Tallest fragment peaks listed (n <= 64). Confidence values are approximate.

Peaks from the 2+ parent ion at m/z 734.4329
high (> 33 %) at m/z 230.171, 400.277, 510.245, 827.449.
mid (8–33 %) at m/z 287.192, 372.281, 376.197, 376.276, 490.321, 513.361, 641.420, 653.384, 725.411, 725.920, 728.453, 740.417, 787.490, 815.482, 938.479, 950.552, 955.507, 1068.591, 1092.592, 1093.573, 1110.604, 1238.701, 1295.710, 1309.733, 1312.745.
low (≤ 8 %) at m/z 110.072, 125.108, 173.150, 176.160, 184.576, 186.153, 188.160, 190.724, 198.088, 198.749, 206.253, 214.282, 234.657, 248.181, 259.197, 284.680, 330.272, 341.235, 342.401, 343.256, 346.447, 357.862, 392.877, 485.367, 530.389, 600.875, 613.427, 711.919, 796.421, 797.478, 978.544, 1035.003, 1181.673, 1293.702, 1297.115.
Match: (tmt)-GLLQSSYNK(tmt) 0.99
Modified residues: a TMT 6/10/11-plex tag on the N-terminus and a TMT 6/10/11-plex tag on K9 | Formula: C60[13C]8H112N14[15N]2O19 | Intensity explained: 65% | Bonds covered: 8 of 8 | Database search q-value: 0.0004 | Source protein: Small ribosomal subunit protein mS29 (DAP3, A0A8C0PQM2) | Protein positions: 163-171 | Taxon: Canis lupus
Peak assignments: 376.276: y1 +K(tmt), 490.321: y2 +N, 653.384: y3 +Y, 740.417: y4 +S, 827.449: y5 +S, 955.507: y6 +Q, 1068.591: y7 +L, 1181.673: y8 +L, 287.192: b1 +(tmt)-G, 400.277: b2 +L, 513.361: b3 +L, 641.420: b4 +Q, 728.453: b5 +S, 815.482: b6 +S, 978.544: b7 +Y, 1092.592: b8 +N, 938.479: y6-NH3, 797.478: b6-H2O, 259.197: a1, 372.281: a2, 485.367: a3, 613.427: a4, 787.490: a6, 950.552: a7, 725.920: precursor-NH3^2, 230.171: intact tag

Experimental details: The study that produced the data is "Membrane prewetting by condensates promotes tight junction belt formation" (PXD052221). Organism of origin: Canis lupus familiaris. Sample details: strain: MDCK-II. The proteins had been digested by trypsin. Run on Orbitrap Fusion Lumos.